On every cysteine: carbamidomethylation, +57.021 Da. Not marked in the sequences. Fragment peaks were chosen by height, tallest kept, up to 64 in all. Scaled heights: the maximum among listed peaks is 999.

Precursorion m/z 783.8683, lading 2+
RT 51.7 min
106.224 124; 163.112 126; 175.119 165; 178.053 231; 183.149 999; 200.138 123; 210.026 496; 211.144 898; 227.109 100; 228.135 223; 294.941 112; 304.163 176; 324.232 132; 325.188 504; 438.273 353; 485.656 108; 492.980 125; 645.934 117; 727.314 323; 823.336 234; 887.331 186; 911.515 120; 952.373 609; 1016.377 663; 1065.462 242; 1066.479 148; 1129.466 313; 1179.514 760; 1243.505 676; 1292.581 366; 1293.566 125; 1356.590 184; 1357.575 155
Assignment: LPINIECFM(+15.99)EER
Reliability: 75%
Other candidates: LPLNIECFM(+15.99)EER (prob. 25%)
Neutral mass: 1565.722 Da
Marked peaks, assuming the first:
106.224 124 [unknown]; 163.112 126 [unknown]; 175.119 165 [y1]; 178.053 231 [unknown]; 183.149 999 [a2]; 200.138 123 [internal-IN-CO]; 210.026 496 [unknown]; 211.144 898 [b2]; 227.109 100 [unknown]; 228.135 223 [internal-IN]; 294.941 112 [unknown]; 304.163 176 [y2]; 324.232 132 [b3]; 325.188 504 [internal-PIN]; 438.273 353 [b4]; 485.656 108 [unknown]; 492.980 125 [unknown]; 645.934 117 [unknown]; 727.314 323 [y5]; 823.336 234 [y6-CH4SO]; 887.331 186 [y6]; 911.515 120 [unknown]; 952.373 609 [unknown]; 1016.377 663 [y7]; 1065.462 242 [y8-CH4SO]; 1066.479 148 [unknown]; 1129.466 313 [y8]; 1179.514 760 [y9-CH4SO]; 1243.505 676 [y9]; 1292.581 366 [unknown]; 1293.566 125 [unknown]; 1356.590 184 [y10]; 1357.575 155 [unknown]

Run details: Proteins were proteolysed with trypsin. Instrument: Q Exactive; fragmentation: HCD.